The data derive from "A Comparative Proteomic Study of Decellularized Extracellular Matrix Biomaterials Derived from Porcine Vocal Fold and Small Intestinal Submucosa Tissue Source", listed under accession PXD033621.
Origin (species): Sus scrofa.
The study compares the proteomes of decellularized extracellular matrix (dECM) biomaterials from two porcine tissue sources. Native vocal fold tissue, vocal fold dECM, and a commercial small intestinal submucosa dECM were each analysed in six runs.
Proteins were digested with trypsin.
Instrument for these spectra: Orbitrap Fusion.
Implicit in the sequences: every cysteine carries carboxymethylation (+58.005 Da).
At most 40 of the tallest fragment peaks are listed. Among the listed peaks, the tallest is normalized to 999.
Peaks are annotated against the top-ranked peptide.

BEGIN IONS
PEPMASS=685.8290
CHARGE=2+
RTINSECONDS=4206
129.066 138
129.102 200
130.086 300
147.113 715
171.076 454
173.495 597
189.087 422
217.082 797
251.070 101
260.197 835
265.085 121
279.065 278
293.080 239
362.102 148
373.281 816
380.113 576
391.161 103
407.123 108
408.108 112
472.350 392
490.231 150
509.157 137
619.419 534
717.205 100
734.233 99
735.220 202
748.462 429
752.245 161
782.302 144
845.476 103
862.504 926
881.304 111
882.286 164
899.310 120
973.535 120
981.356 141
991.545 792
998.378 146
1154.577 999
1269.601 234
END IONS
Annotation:
y1-H2O 129.10
y1-NH3 130.09
y1 147.11
a2 189.09
b2 217.08
internal-DM[Dioxidation]-CO 251.07
y2 260.20
internal-M[Dioxidation]E-CO 265.09
internal-DM[Dioxidation] 279.07
internal-M[Dioxidation]E 293.08
b3-H2O 362.10
y3 373.28
b3 380.11
internal-NEF 391.16
internal-M[Dioxidation]EN 407.12
internal-DM[Dioxidation]E 408.11
y4 472.35
internal-NEFV 490.23
b4 509.16
y5 619.42
b6-H2O 734.23
b6-NH3 735.22
y6 748.46
b6 752.25
y7-NH3 845.48
y7 862.50
b7-H2O 881.30
b7-NH3 882.29
b7 899.31
y8-H2O 973.54
b8-NH3 981.36
y8 991.55
b8 998.38
y9 1154.58
y10 1269.60
Interpretation: TDM[Dioxidation]ENEFVIIK
Assignment confidence: very likely, 90%
Modified residues: dioxidation on M3; Chemical formula: C59H95N13O22S; Intensity explained: 89%; Precursor neutral mass: 1369.643 Da; Order not fixed by the main ion series: none